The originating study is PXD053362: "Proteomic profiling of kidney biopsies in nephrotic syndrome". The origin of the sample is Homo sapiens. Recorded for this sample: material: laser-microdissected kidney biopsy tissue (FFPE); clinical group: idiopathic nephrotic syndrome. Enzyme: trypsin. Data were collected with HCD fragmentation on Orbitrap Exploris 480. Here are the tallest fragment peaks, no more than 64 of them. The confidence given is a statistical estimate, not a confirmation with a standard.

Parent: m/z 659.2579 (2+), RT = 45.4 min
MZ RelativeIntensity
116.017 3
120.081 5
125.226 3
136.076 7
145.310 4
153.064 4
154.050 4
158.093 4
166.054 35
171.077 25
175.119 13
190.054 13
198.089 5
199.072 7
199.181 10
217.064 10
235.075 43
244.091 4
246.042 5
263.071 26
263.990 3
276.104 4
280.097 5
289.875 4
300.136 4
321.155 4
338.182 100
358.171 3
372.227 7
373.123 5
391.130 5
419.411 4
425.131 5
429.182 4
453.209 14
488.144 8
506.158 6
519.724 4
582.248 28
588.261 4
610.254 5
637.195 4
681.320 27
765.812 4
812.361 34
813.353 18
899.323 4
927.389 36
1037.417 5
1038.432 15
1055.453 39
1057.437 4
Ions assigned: 136.08 -> Imm-Y; 158.09 -> y1-17; 175.12 -> y1; 199.07 -> b2-64; 235.08 -> a2; 244.09 -> int QD; 246.04 -> b2-17; 263.07 -> b2; 321.16 -> y2-17; 338.18 -> y2; 373.12 -> b3-18; 391.13 -> b3; 453.21 -> y3; 488.14 -> b4-18; 506.16 -> b4; 582.25 -> y4; 637.20 -> b5; 681.32 -> y5; 812.36 -> y6; 927.39 -> y7; 1038.43 -> y8-17; 1055.45 -> y8
Ranked matches:
1. N(+0.98)M(+15.99)QDMVEDYR (0.99)
Molecular formula: C52H80N14O22S2
Calculated mass: 1316.5013 Da
Error: -0.0 ppm
Share of listed intensity explained: 67%
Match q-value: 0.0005
Taxon: Homo sapiens
Neutral mass: 1316.501 Da